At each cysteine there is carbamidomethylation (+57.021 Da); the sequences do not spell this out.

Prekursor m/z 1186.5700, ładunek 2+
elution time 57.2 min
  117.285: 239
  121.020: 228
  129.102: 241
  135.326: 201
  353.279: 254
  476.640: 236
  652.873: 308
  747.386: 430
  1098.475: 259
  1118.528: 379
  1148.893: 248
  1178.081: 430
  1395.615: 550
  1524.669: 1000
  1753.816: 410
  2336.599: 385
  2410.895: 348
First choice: VFDGSITKENYNQEWWSLR, probability 60%
Measured neutral mass: 2371.125 Da
Fragment matches: 1524.669 = y11; 747.386 = y5; 1753.816 = y13; 1118.528 = y8

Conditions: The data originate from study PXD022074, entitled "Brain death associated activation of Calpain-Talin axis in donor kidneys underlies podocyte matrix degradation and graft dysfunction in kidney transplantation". Source organism: Homo sapiens. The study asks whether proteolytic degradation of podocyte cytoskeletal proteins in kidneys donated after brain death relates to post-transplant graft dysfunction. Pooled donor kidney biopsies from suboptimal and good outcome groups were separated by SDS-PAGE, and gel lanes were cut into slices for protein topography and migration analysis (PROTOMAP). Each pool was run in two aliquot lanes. Sample details: run type: fraction series; material: kidney cortex biopsy, pooled; fraction: gel slice 05. The proteins were cleaved with trypsin. The experiment used Q Exactive HF as its mass spectrometer.